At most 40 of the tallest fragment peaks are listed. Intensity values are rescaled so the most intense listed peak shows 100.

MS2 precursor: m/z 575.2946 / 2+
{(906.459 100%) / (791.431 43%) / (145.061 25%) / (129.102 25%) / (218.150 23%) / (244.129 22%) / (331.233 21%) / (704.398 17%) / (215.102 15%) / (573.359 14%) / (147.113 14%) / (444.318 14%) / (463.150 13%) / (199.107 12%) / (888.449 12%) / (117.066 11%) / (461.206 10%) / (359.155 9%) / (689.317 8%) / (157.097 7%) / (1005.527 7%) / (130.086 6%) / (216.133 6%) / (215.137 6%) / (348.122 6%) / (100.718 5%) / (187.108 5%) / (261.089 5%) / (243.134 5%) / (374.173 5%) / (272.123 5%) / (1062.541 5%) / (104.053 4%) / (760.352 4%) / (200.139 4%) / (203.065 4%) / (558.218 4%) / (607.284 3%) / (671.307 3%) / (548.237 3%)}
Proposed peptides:
1. SGVDSMELLAK (99%)
Mods: none
Error: -0.1 ppm
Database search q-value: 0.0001
Precursor neutral mass: 1148.575 Da
Stretches of unproven order: none
Matched peaks:
{(906.459 100%) y(8) / (791.431 43%) y(7) / (145.061 25%) b(2) / (129.102 25%) y(1)-H2O / (218.150 23%) y(2) / (244.129 22%) b(3) / (331.233 21%) y(3) / (704.398 17%) y(6) / (215.102 15%) internal VD / (573.359 14%) y(5) / (147.113 14%) y(1) / (444.318 14%) y(4) / (463.150 13%) internal DSME / (199.107 12%) ? / (888.449 12%) y(8)-H2O / (117.066 11%) a(2) / (461.206 10%) internal SMEL / (359.155 9%) b(4) / (689.317 8%) ? / (157.097 7%) internal GV / (1005.527 7%) y(9) / (130.086 6%) y(1)-NH3 / (216.133 6%) a(3) / (215.137 6%) internal EL-CO / (348.122 6%) internal SME / (100.718 5%) ? / (187.108 5%) internal VD-CO / (261.089 5%) internal ME / (243.134 5%) internal EL / (374.173 5%) internal MEL / (272.123 5%) internal GVD / (1062.541 5%) y(10) / (104.053 4%) M immonium / (760.352 4%) ? / (200.139 4%) y(2)-H2O / (203.065 4%) internal DS / (558.218 4%) ? / (607.284 3%) ? / (671.307 3%) ? / (548.237 3%) ?}

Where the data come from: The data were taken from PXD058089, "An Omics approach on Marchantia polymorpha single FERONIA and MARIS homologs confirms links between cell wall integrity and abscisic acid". The sample is from Marchantia polymorpha. Recorded for this sample: run type: fraction series; material: thallus with rhizoids; pooled conditions: Tak-1, Tak-2, Mpfer-1, Mpmri-1; extract: strong cation exchange fractionation; fraction: SCX fraction 5. Enzyme used for proteolysis: trypsin. Fragmentation: HCD; instrument: Q Exactive Plus.